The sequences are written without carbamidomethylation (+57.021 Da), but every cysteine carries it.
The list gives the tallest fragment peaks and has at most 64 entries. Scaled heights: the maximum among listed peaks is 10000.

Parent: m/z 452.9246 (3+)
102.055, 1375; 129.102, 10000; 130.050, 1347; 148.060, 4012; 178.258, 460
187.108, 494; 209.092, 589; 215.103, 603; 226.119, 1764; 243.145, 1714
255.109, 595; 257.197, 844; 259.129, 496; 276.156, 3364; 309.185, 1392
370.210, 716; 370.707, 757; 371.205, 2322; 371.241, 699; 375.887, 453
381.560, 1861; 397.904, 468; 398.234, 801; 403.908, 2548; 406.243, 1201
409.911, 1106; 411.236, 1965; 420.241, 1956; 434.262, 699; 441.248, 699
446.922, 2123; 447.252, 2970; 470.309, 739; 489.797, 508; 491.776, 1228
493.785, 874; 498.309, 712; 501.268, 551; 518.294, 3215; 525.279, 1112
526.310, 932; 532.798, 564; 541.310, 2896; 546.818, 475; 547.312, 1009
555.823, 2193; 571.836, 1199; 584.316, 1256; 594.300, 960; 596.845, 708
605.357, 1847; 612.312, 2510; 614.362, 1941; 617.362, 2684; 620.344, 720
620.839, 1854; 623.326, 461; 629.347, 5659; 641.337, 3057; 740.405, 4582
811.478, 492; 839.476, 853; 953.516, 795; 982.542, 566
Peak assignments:
imm(E) 102.055
y1-H2O 130.050
y1 148.060
a2 187.108
b2 215.103
b4-NH3 2+ 226.119
internal NK 243.145
internal KK 257.197
y2-NH3 259.129
y2 276.156
y5 2+ 309.185
internal PGSK 370.210
b7 2+ 370.707
b3 371.205
internal NKK 371.241
y10 3+ 381.560
b8-H2O 2+ 411.236
b8 2+ 420.241
p-H2O 3+ 446.922
p-NH3 3+ 447.252
internal KVNK 470.309
y9 2+ 493.785
y4-NH3 501.268
y4 518.294
b5 525.279
b10-NH3 2+ 532.798
b10 2+ 541.310
y10 2+ 571.836
a6 584.316
b6-H2O 594.300
b11-NH3 2+ 596.845
b11 2+ 605.357
b6 612.312
y5 617.362
y11-H2O 2+ 620.344
y11-NH3 2+ 620.839
y11 2+ 629.347
b7 740.405
a8 811.478
b8 839.476
b9 953.516
Top candidate: VDRPGSKVNKKE
Conf.: 0.99
Alternative assignments: none found
Modifications: none
Chemical formula: C57H101N19O19
Calculated mass: 1355.7521 Da
Bond coverage: 10 of 11
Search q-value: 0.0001
From protein: Large ribosomal subunit protein uL3 (RPL3, P39023)
Location: 60-71
Measured neutral mass: 1355.752 Da

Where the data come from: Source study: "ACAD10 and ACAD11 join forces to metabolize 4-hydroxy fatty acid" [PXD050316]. Derived from Homo sapiens. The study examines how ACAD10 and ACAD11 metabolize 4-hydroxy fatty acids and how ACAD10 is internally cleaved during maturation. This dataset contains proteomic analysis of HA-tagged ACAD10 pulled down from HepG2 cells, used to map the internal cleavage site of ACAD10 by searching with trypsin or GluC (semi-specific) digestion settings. The sample: material: cell lysate affinity pull-down; extract: anti-HA pull-down. Digest: Glu-C. Acquired on Orbitrap Fusion Lumos with HCD.